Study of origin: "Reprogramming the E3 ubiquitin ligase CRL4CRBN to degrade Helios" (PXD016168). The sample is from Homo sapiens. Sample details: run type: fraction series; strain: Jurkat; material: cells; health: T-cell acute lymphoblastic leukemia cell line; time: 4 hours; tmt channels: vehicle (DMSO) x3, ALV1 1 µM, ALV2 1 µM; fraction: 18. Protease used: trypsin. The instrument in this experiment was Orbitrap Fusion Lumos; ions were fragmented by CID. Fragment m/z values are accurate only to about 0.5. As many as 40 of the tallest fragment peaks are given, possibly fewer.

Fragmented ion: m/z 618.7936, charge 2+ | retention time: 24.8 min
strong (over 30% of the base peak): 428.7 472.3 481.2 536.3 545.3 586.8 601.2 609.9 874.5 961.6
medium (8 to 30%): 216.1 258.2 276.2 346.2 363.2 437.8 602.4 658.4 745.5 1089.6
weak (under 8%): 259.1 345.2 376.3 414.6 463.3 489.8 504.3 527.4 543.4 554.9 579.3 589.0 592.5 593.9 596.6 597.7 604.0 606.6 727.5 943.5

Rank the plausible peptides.
[TMT6plex]-IEADSESQE [0.99]

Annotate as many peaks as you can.
ion	m/z
b(6)	874.5
precursor-H2O^2	609.9
b(7)	961.6
b(2)	472.3
y(3)-NH3	346.2
y(3)	363.2
b(4)	658.4
b(8)	1089.6
b(5)	745.5
y(2)	276.2
y(2)-H2O	258.2
y(5)	579.3
b(3)	543.4
b(7)-H2O	943.5
y(3)-H2O	345.2
b(5)-H2O	727.5

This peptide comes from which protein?
BH3-interacting domain death agonist (BID, P55957), residues 72 to 80.

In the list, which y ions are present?
y2, y3 and y5.

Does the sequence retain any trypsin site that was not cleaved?
Missed cleavages: none.

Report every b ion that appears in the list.
b2, b3, b4, b5, b6, b7 and b8.